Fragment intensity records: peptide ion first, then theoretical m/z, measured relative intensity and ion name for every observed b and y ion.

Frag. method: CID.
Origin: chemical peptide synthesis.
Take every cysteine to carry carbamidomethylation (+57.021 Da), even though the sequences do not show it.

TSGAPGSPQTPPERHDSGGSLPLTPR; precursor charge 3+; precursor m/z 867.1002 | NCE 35
317.15 3 b4
550.29 1 y11²⁺
558.25 3 b7
583.36 5 y5
618.82 1 y12²⁺
682.33 3 b14²⁺
696.44 6 y6
750.86 3 b15²⁺
783.36 3 b9
808.38 6 b16²⁺
809.92 3 y15²⁺
840.49 4 y8
851.89 3 b17²⁺
858.44 38 y16²⁺
884.41 4 b10
897.52 1 y9
908.97 5 y17²⁺
952.43 1 b20²⁺
973.00 9 y18²⁺
984.55 10 y10
1008.97 3 b21²⁺
1021.52 57 y19²⁺
1065.04 6 y20²⁺
1093.55 8 y21²⁺
1099.57 4 y11
1142.08 100 y22²⁺
1206.11 6 y24²⁺
1207.56 3 b13
1236.63 1 y12

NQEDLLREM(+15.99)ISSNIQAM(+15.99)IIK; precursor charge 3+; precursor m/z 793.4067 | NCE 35
243.11 9 b2
260.20 4 y2
296.18 1 y5²⁺
360.21 3 y6²⁺
372.15 9 b3
373.28 12 y3
416.75 7 y7²⁺
435.23 4 b7²⁺
473.77 5 y8²⁺
487.18 11 b4
499.75 5 b8²⁺
517.29 4 y9²⁺
520.32 15 y4
560.81 7 y10²⁺
573.27 40 b9²⁺
591.35 21 y5
600.26 8 b5
617.35 12 y11²⁺
629.81 52 b10²⁺
673.32 31 b11²⁺
690.86 12 y12²⁺
713.35 33 b6
716.84 12 b12²⁺
719.41 68 y6
755.39 29 y13²⁺
773.86 23 b13²⁺
830.40 56 b14²⁺
832.50 25 y7
833.44 60 y14²⁺
869.45 27 b7
889.98 28 y15²⁺
894.43 27 b15²⁺
929.95 13 b16²⁺
946.54 41 y8
998.49 9 b8
1003.47 51 b17²⁺
1033.57 31 y9
1060.01 56 b18²⁺
1068.56 100 y18²⁺
1116.55 52 b19²⁺
1120.60 36 y10
1132.58 23 y19²⁺
1145.53 11 b9
1233.69 5 y11
1258.61 13 b10
1345.64 4 b11
1380.72 3 y12
1509.77 3 y13
1659.80 1 b14

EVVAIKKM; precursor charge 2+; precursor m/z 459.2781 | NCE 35
150.06 22 y1
229.12 37 b2
260.17 2 y4²⁺
278.15 32 y2
295.69 13 y5²⁺
320.71 1 b6²⁺
328.19 12 b3
345.22 42 y6²⁺
384.75 28 b7²⁺
394.76 26 y7²⁺
399.22 14 b4
406.25 62 y3
512.31 10 b5
519.33 37 y4
590.37 83 y5
640.40 12 b6
689.44 100 y6
768.50 55 b7
788.51 1 y7

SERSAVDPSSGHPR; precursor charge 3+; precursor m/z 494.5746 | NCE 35
272.17 8 y2
277.15 3 y5²⁺
320.66 1 y6²⁺
369.19 100 y7²⁺
373.18 6 b3
409.23 4 y3
421.70 3 b8²⁺
426.70 6 y8²⁺
465.22 5 b9²⁺
466.25 10 y4
476.24 2 y9²⁺
531.25 2 b5
553.28 16 y5
605.78 8 b12²⁺
630.32 8 b6
633.32 1 y12²⁺
640.32 9 y6
737.37 7 y7
745.35 63 b7

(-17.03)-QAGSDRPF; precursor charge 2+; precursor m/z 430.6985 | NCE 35
166.09 3 y1
183.08 23 b2
240.10 9 b3
263.14 73 y2
267.64 1 y4²⁺
299.63 16 b6²⁺
311.15 7 y5²⁺
327.13 45 b4
339.66 87 y6²⁺
348.16 10 b7²⁺
375.18 9 y7²⁺
419.24 100 y3
442.16 28 b5
534.27 91 y4
598.26 97 b6
621.30 12 y5
678.32 18 y6
695.31 6 b7
749.36 24 y7

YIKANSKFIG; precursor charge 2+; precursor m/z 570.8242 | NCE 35
189.12 9 y2
276.16 1 y5²⁺
277.15 24 b2
336.19 5 y3
339.18 4 b6²⁺
368.70 2 y7²⁺
403.23 3 b7²⁺
405.25 8 b3
432.75 100 y8²⁺
464.29 6 y4
476.29 52 b4
489.29 8 y9²⁺
533.31 100 b9²⁺
551.32 11 y5
590.33 11 b5
665.36 17 y6
677.36 10 b6
736.40 41 y7
805.46 36 b7
864.49 49 y8
952.53 15 b8

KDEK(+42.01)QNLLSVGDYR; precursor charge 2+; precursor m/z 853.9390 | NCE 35
244.13 2 b2
338.18 90 y2
373.17 2 b3
453.21 4 y3
461.75 2 y8²⁺
506.28 3 b8²⁺
510.23 31 y4
518.77 2 y9²⁺
543.28 2 b4
599.33 1 b10²⁺
609.30 24 y5
627.84 5 b11²⁺
667.86 8 y11²⁺
671.34 14 b5
685.35 6 b12²⁺
696.33 62 y6
732.38 3 y12²⁺
766.88 6 b13²⁺
785.38 7 b6
809.42 41 y7
898.46 15 b7
922.50 14 y8
1011.55 25 b8
1036.54 30 y9
1098.58 15 b9
1164.60 14 y10
1197.65 16 b10
1254.67 1 b11
1334.71 9 y11
1369.70 100 b12
1463.75 8 y12
1532.76 7 b13
1578.78 10 y13

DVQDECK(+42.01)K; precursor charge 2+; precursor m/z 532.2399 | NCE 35
215.10 15 b2
317.22 10 y2
343.16 14 b3
361.16 1 y5²⁺
425.19 100 y6²⁺
458.19 6 b4
459.19 3 b7²⁺
474.73 4 y7²⁺
477.25 16 y3
587.23 7 b5
606.29 12 y4
721.32 54 y5
747.26 4 b6
849.38 38 y6
917.37 15 b7

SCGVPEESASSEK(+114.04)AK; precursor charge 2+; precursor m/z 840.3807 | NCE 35
248.07 2 b2
305.09 10 b3
404.16 16 b4
460.29 2 y3
589.33 1 y4
630.26 3 b6
638.80 31 y11²⁺
676.36 3 y5
688.34 3 y12²⁺
716.85 7 y13²⁺
759.30 2 b7
763.39 6 y6
917.37 1 b9
921.46 7 y8
1004.40 1 b10
1050.51 4 y9
1179.55 2 y10
1276.60 100 y11
1432.69 2 y13
1533.65 1 b14

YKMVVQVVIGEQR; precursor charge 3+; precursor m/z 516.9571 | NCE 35
175.12 6 y1
216.61 2 y3²⁺
245.12 1 y4²⁺
261.64 5 b4²⁺
292.17 3 b2
301.67 8 y5²⁺
303.18 6 y2
351.20 11 y6²⁺
375.20 6 b6²⁺
400.73 6 y7²⁺
423.21 3 b3
424.74 20 b7²⁺
432.22 13 y3
464.76 5 y8²⁺
474.27 40 b8²⁺
489.24 100 y4
522.27 3 b4
530.81 26 b9²⁺
559.33 10 b10²⁺
563.83 2 y10²⁺
602.33 51 y5
621.34 9 b5
623.85 3 b11²⁺
629.35 4 y11²⁺
687.88 4 b12²⁺
693.40 2 y12²⁺
701.39 13 y6
749.40 4 b6
800.46 4 y7
848.47 13 b7
947.54 9 b8